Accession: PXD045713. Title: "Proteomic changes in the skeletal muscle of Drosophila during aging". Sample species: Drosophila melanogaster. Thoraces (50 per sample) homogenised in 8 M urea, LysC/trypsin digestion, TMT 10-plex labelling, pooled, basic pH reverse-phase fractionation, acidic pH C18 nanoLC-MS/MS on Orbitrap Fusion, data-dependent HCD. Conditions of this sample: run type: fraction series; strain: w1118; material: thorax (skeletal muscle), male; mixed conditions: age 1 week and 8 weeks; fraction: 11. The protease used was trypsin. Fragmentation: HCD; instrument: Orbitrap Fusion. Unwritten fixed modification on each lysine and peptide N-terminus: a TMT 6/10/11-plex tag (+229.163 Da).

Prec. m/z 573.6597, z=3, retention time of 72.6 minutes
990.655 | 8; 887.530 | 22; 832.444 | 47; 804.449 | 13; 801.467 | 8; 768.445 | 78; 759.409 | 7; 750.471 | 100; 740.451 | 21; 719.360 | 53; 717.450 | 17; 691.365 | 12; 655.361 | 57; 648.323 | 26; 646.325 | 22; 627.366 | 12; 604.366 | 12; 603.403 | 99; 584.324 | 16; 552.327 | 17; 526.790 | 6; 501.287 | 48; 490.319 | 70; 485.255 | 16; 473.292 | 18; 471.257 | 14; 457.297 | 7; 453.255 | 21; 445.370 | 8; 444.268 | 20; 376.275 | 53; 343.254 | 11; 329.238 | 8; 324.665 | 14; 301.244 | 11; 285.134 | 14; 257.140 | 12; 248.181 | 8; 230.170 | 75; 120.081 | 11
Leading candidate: VGDM(ox)ALHFLNK
Confidence: confident, 99%
Chemical formula: C72[13C]8H129N17[15N]2O20S
Theoretical neutral mass: 1717.9591 Da
Backbone bonds with an ion: 9 of 10
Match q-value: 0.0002
Precursor neutral mass: 1717.957 Da
Residues whose order the peaks leave open: G2-D3
Peak assignments: 120.08 immonium F | 230.17 tag ion | 257.14 internal-HF-28 | 285.13 internal-HF | 301.24 a1 | 329.24 b1 | 376.28 y1 | 444.27 y5^2 | 473.29 a3 | 485.26 b7^2 | 490.32 y2 | 501.29 b3 | 552.33 parent-64^3 | 584.32 b4-64 | 603.40 y3 | 648.32 b4 | 655.36 b5-64 | 691.37 a5 | 719.36 b5 | 750.47 y4 | 768.45 b6-64 | 804.45 a6 | 832.44 b6 | 887.53 y5